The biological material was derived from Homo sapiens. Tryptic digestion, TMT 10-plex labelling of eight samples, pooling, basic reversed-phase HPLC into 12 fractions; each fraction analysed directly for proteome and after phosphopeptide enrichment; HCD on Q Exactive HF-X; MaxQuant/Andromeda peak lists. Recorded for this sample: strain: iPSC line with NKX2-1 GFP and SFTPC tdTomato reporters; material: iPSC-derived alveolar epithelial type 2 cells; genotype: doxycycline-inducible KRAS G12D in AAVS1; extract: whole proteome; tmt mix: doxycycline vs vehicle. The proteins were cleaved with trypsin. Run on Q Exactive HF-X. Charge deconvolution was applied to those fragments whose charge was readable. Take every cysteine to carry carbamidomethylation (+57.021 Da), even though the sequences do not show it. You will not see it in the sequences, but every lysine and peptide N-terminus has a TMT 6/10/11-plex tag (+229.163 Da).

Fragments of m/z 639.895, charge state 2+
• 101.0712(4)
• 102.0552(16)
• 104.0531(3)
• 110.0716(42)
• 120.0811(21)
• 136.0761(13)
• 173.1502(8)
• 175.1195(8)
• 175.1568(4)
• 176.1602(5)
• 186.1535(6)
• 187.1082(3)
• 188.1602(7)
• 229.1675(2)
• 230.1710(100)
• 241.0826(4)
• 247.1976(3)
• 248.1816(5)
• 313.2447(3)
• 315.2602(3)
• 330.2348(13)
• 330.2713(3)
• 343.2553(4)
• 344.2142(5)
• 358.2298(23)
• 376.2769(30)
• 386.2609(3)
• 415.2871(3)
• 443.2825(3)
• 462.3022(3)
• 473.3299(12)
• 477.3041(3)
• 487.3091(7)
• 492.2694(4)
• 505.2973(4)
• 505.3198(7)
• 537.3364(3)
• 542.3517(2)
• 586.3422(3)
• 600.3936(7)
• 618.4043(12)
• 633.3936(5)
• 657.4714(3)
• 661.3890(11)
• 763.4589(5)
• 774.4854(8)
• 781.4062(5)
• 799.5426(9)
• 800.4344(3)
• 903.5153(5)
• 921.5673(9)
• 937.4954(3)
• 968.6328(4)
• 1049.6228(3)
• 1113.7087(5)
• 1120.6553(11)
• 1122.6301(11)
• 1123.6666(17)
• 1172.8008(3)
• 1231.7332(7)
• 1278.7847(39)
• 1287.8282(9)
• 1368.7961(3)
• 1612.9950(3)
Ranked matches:
* QFGVLEK (0.98)
PTMs: only the fixed ones
Theoretical neutral mass: 1277.7749 Da
Cleavages seen: 5 of 6
Order not fixed by the main ion series: G3-V4
Peaks accounted for: 230.1710 = intact tag, 1278.7847 = precursor, 376.2769 = y1, 358.2298 = b1, 120.0811 = F immonium, 102.0552 = E immonium, 330.2348 = a1, 618.4043 = y3, 661.3890 = b4, 921.5673 = y6, 600.3936 = y3-H2O, 505.3198 = y2, 487.3091 = y2-H2O, 903.5153 = b6, 633.3936 = a4, 101.0712 = Q immonium, 505.2973 = b2, 477.3041 = a2